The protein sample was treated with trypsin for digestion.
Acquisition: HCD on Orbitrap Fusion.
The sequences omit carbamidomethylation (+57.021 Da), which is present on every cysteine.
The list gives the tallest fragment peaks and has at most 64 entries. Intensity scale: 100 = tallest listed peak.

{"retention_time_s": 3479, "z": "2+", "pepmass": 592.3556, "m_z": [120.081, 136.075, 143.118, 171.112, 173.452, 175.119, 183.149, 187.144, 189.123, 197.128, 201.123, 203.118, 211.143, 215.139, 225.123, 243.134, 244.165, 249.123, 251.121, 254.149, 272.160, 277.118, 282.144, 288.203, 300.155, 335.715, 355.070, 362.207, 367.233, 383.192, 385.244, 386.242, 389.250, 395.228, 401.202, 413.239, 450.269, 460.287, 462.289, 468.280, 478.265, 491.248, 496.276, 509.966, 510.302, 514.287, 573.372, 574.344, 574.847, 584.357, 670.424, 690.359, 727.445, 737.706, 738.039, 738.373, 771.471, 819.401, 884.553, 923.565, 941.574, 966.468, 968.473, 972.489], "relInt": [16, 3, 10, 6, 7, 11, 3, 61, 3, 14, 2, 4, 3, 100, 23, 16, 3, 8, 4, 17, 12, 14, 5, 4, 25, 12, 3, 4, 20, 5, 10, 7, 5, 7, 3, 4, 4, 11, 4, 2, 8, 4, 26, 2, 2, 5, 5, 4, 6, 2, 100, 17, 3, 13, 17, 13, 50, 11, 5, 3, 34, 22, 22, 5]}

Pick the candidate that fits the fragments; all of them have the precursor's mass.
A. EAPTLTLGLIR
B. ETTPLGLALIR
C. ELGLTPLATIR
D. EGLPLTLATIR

Result: C, ELGLTPLATIR. How many b and y ions does each candidate match? 2 for A, 2 for B, 15 for C and 8 for D.

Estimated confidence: almost certain, 99%
Peak assignments: {"internal LG-CO": 143.118, "internal LG": 171.112, "y1": 175.119, "internal PL-CO": 183.149, "internal PL": 211.143, "a2": 215.139, "b2-H2O": 225.123, "b2": 243.134, "a3": 272.160, "b3-H2O": 282.144, "y2": 288.203, "b3": 300.155, "y6++": 335.715, "a4": 385.244, "y7++": 386.242, "y3": 389.250, "b4-H2O": 395.228, "b4": 413.239, "y4": 460.287, "y9-H2O++": 462.289, "b5-H2O": 496.276, "b5": 514.287, "y5": 573.372, "y6": 670.424, "y7": 771.471, "y8": 884.553, "y9-H2O": 923.565, "y9": 941.574}